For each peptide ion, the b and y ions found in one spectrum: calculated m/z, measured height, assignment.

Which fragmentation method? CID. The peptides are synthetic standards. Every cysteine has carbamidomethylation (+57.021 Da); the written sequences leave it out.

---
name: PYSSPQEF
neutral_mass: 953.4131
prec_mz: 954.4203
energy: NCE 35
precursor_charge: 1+
mz_values: [348.155,423.187,435.187,520.240,532.240,607.272,660.299,694.304,789.341,857.368]
intensity_values: [1,3,3,100,3,20,9,5,46,2]
assignment: ["b3","y3","b4","y4","b5","y5","b6","y6","b7","y7"]

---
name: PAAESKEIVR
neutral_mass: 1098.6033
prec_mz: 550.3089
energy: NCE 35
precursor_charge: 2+
mz_values: [169.097,175.119,240.134,274.187,322.708,357.177,366.224,369.177,387.271,413.719,430.745,456.209,463.253,466.264,501.783,516.314,584.304,644.409,713.346,731.441,826.430,860.484,925.499,931.521,1002.558]
intensity_values: [12,9,18,6,4,2,16,20,20,2,4,10,4,87,100,41,9,32,13,88,6,39,15,57,18]
assignment: ["b2","y1","b3","y2","y5²⁺","b7²⁺","y6²⁺","b4","y3","b8²⁺","y7²⁺","b5","b9²⁺","y8²⁺","y9²⁺","y4","b6","y5","b7","y6","b8","y7","b9","y8","y9"]

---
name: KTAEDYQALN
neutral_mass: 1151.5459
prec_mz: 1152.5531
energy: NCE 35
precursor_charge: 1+
mz_values: [545.257,608.304,708.320,836.378,907.416,923.411,1020.500,1024.458]
intensity_values: [8,1,10,15,24,1,100,3]
assignment: ["b5","y5","b6","b7","b8","y8","b9","y9"]

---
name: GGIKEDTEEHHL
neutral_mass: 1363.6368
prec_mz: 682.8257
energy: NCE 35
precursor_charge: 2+
mz_values: [269.161,356.229,406.220,485.272,505.215,535.262,548.749,569.262,600.299,617.278,625.804,654.315,664.305,701.346,765.353,830.389,880.380,959.432,1009.422,1096.491,1137.517]
intensity_values: [16,4,11,12,2,13,8,37,15,100,49,4,33,5,20,8,25,14,33,41,5]
assignment: ["y2","b4","y3","b5","y8²⁺","y4","b10²⁺","y9²⁺","b6","b11²⁺","y10²⁺","y11²⁺","y5","b7","y6","b8","y7","b9","y8","b10","y9"]

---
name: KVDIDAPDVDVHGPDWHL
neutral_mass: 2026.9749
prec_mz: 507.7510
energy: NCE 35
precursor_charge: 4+
mz_values: [286.158,321.676,392.193,427.716,455.240,456.282,462.886,477.251,480.738,486.912,525.255,538.251,571.309,587.786,632.967,642.346,645.299,667.320,693.826,729.865,854.425]
intensity_values: [1,4,2,2,1,2,100,1,7,10,1,5,11,9,2,27,22,2,35,1,1]
assignment: ["b5²⁺","b6²⁺","y10³⁺","b8²⁺","y3","b4","y12³⁺","b9²⁺","y8²⁺","b14³⁺","b15³⁺","y9²⁺","b5","y10²⁺","b17³⁺","b6","y11²⁺","y5","y12²⁺","b14²⁺","b8"]

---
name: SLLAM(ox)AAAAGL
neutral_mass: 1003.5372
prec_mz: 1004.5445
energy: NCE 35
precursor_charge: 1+
mz_values: [532.280,603.317,620.307,674.354,691.344,745.391,804.428,816.428,873.450,917.512]
intensity_values: [1,5,6,22,4,55,5,100,54,3]
assignment: ["b5","b6","y7","b7","y8","b8","y9","b9","b10","y10"]

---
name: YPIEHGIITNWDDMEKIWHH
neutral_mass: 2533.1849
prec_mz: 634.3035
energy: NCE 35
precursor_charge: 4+
mz_values: [261.123,283.817,293.136,320.658,349.169,360.701,374.207,405.711,425.222,462.253,466.208,479.215,490.742,503.250,504.223,512.777,537.905,548.256,569.798,575.600,592.299,605.769,613.294,640.309,648.305,662.838,677.988,686.000,697.330,698.809,720.394,721.002,748.026,755.830,758.697,777.865,791.048,793.712,806.354,810.414,843.385,849.437,862.896,907.906,919.438,923.499,947.949,971.954,980.477,1016.478,1024.546,1028.496,1095.504,1121.536,1138.589]
intensity_values: [4,1,2,3,4,3,2,15,2,10,2,5,13,3,8,6,14,16,14,14,8,24,7,2,4,2,10,2,9,25,10,12,5,54,62,10,83,20,100,25,4,2,64,3,4,13,7,1,2,3,2,3,2,4,2]
assignment: ["b2","y6³⁺","y2","b5²⁺","b6²⁺","y5²⁺","b3","b7²⁺","y6²⁺","b8²⁺","y10³⁺","y3","y7²⁺","b4","y11³⁺","b9²⁺","y12³⁺","y8²⁺","b10²⁺","y13³⁺","y4","y9²⁺","y14³⁺","b5","b16³⁺","b11²⁺","y16³⁺","b17³⁺","b6","y10²⁺","y5","y17³⁺","b18³⁺","y11²⁺","y18³⁺","b13²⁺","y19³⁺","b19³⁺","y12²⁺","b7","b14²⁺","y6","y13²⁺","b15²⁺","y14²⁺","b8","y15²⁺","b16²⁺","y7","y16²⁺","b9","b17²⁺","y8","b18²⁺","b10"]

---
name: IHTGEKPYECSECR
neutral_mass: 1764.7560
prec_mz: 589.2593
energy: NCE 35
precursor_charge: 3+
mz_values: [251.150,335.150,352.198,550.710,614.758,707.790,711.255,716.314,758.314,763.410,826.843,840.297,1100.414]
intensity_values: [22,10,2,3,3,25,4,4,100,1,1,2,6]
assignment: ["b2","y2","b3","y8²⁺","y9²⁺","y11²⁺","y5","b12²⁺","y12²⁺","b7","y13²⁺","y6","y8"]

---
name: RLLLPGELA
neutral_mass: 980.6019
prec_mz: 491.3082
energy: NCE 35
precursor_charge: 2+
mz_values: [203.139,383.277,390.242,446.784,486.256,496.361,599.340,779.477,892.561]
intensity_values: [9,7,9,100,7,12,3,34,1]
assignment: ["y2","b3","b7²⁺","b8²⁺","y5","b4","y6","b7","b8"]

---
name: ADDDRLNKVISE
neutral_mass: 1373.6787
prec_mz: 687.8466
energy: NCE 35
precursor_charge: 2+
mz_values: [235.092,348.177,400.680,401.737,417.125,447.245,464.728,479.788,514.262,537.301,570.804,573.226,575.340,594.815,614.320,652.328,800.353,802.467,928.448,958.568,1027.517,1140.601]
intensity_values: [18,10,5,2,8,27,20,32,58,83,90,30,15,100,12,35,50,15,73,8,55,18]
assignment: ["y2","y3","b7²⁺","y7²⁺","b4","y4","b8²⁺","y8²⁺","b9²⁺","y9²⁺","b10²⁺","b5","y5","y10²⁺","b11²⁺","y11²⁺","b7","y7","b8","y8","b9","b10"]

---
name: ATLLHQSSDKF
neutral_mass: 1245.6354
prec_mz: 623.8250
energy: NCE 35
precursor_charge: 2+
mz_values: [286.176,294.181,356.169,376.208,399.260,409.208,424.698,477.238,481.241,496.240,536.319,537.783,541.285,583.272,588.306,664.378,711.331,751.410,838.442,848.390,953.469,961.474,1074.558,1081.564]
intensity_values: [9,16,2,2,6,6,16,11,26,15,31,61,100,34,37,25,25,29,17,78,85,30,7,10]
assignment: ["b3","y2","y6²⁺","b7²⁺","b4","y3","y7²⁺","b9²⁺","y8²⁺","y4","b5","y9²⁺","b10²⁺","y5","y10²⁺","b6","y6","b7","b8","y7","b9","y8","y9","b10"]

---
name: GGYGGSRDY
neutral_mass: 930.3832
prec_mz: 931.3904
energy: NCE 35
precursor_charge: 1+
mz_values: [453.209,479.188,540.241,597.263,635.290,654.284,750.317,817.348,874.369]
intensity_values: [3,3,2,3,36,10,100,9,3]
assignment: ["y3","b6","y4","y5","b7","y6","b8","y7","y8"]